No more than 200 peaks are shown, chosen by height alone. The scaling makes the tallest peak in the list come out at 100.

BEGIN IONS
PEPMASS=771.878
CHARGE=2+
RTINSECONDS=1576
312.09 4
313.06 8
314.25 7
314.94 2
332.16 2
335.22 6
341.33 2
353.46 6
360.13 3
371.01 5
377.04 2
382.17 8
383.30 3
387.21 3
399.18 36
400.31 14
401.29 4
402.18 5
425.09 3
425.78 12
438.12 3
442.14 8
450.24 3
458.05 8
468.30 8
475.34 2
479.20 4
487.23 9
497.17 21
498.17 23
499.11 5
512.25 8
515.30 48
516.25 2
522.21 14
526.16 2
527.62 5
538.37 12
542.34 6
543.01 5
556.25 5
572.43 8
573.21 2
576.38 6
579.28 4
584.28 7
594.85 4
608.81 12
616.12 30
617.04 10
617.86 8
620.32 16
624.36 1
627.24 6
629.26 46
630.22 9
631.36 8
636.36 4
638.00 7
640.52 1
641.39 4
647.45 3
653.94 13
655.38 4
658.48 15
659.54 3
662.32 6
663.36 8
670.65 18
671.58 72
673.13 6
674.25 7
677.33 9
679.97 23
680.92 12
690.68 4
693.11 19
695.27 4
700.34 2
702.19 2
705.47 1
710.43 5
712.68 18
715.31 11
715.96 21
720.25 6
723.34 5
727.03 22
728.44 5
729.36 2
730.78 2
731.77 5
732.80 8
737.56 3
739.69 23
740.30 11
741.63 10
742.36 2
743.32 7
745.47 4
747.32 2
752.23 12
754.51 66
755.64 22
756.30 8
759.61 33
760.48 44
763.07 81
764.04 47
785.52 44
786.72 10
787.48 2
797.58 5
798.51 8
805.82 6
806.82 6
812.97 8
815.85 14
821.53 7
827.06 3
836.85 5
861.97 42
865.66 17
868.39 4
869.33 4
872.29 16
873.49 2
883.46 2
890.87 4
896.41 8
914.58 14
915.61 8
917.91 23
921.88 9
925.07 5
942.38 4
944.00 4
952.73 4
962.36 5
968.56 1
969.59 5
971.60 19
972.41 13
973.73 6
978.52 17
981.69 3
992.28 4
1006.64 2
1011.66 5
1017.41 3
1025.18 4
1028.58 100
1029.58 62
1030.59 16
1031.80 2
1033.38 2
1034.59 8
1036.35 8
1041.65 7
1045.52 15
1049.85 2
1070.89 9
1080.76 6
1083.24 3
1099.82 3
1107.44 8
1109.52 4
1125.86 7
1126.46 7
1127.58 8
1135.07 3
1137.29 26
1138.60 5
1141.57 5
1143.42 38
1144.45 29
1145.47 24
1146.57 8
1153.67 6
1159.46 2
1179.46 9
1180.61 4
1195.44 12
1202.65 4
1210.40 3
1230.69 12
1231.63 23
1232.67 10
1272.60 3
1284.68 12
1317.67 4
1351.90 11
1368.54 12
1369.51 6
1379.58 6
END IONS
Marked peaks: [(914.58, "y8+"), (1045.52, "y9+"), (498.17, "b5+"), (629.26, "b6+"), (1368.54, "b13+"), (616.12, "y11++ or b12++"), (1231.63, "y11+ or b12+"), (763.07, "parent-H2O++"), (499.11, "b5+ M+1"), (630.22, "b6+ M+1"), (915.61, "y8+ M+1"), (1369.51, "b13+ M+1")]
Ranked matches:
  [Gln->pyro-Glu]-QVTGEMTPPLHGHR, probability 90%
Elemental formula: C66H103N21O20S | Calculated mass: 1541.7409 Da | Bonds covered: 3 of 13 | Neutral mass: 1541.741 Da | Residues whose order the peaks leave open: Q1-E5, T7-H13

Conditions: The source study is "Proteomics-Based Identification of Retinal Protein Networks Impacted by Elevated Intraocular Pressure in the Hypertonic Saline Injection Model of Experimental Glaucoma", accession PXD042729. The sample was sourced from Rattus norvegicus. Conditions of this sample: strain: Brown Norway; material: retina; health: ocular hypertension; treatment: hypertonic saline episcleral vein injection; time: 3 weeks after ocular hypertension. The proteins had been digested by trypsin. The instrument in this experiment was LTQ Orbitrap Velos. MS2 resolution: low (0.5 m/z tolerance).